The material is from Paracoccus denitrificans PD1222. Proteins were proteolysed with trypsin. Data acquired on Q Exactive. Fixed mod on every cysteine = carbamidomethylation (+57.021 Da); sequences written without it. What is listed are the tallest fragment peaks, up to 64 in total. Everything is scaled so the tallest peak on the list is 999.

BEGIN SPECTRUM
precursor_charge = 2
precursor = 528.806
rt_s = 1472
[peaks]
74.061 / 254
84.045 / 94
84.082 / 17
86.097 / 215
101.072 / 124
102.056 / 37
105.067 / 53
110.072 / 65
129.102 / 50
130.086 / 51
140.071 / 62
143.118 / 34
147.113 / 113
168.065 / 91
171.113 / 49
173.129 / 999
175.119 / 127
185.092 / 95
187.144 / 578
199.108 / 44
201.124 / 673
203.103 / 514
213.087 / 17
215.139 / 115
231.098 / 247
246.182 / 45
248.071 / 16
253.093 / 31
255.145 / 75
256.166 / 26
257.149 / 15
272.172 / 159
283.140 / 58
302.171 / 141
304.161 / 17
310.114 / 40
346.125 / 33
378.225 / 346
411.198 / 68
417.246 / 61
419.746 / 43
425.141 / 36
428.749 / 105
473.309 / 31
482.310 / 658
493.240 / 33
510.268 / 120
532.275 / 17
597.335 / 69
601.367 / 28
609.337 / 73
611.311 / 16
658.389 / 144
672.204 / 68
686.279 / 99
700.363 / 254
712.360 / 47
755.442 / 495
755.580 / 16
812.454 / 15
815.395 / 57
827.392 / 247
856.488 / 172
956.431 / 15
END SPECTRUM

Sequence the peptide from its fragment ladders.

In neutral form, the 2+ precursor at m/z 528.806 has a mass of 1055.597 Da.

We read the y series from the C-terminus, starting from water plus a proton (19.018):
y1 147.113: +128.095 = K
y2 246.182: +99.069 = V
y4 473.309: +227.127 = a gap, perhaps A + R, or L/I + N, or Q + V
y5 601.367: +128.058 = Q
y6 658.389: +57.022 = G
y7 755.442: +97.053 = P
y8 856.488: +101.046 = T
MH+ - last y ion: 200.12 = a gap, perhaps L/I + S, or T + V

b ions, from the N-terminus, starting at a proton (1.007):
b2 201.124: +200.117 = a gap, perhaps L/I + S, or T + V
b3 302.171: +101.047 = T
b? 712.360: +410.189 = an unresolved gap
From the final b ion to the whole peptide (MH+ minus water): 326.23 = an unresolved gap

Given the precursor mass, the b ion at 712.360 and the y ion at 473.309 break bonds that are 128.06 apart: Q
Given the precursor mass, the b ion at 712.360 and the y ion at 246.182 break bonds that are 99.07 apart: V

Combined: <200.117>TPGQQVVK. These steps give only the mass of each gap.

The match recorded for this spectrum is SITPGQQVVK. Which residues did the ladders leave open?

SI accounts for the 200.117 gap (calc. 200.116).
Peptide mass: 1055.598 Da (calculated).

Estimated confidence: very strong
Matched peaks:
173.129,a2
201.124,b2
187.144,internal-IT-CO
755.442,y7
378.225,y7 2+
74.061,immonium T
86.097,immonium L/I
856.488,y8
658.389,y6
302.171,b3
101.072,immonium Q
510.268,internal-PGQQV
215.139,internal-IT
147.113,y1
428.749,y8 2+
84.045,immonium Q-NH3
609.337,internal-PGQQVV
411.198,internal-PGQQ
283.140,internal-PGQ
130.086,y1-NH3
129.102,y1-H2O
171.113,internal-TP-CO
712.360,b7
246.182,y2
199.108,internal-TP
419.746,y8-H2O 2+
473.309,y4
601.367,y5
84.082,immonium K-NH3
Probably co-isolated: TEDDDPIPR (2+), giving y1 175.119, b2 231.098, y2 272.172, b3 346.125, y4 482.310, y5 597.335, y7 827.392, y8 956.431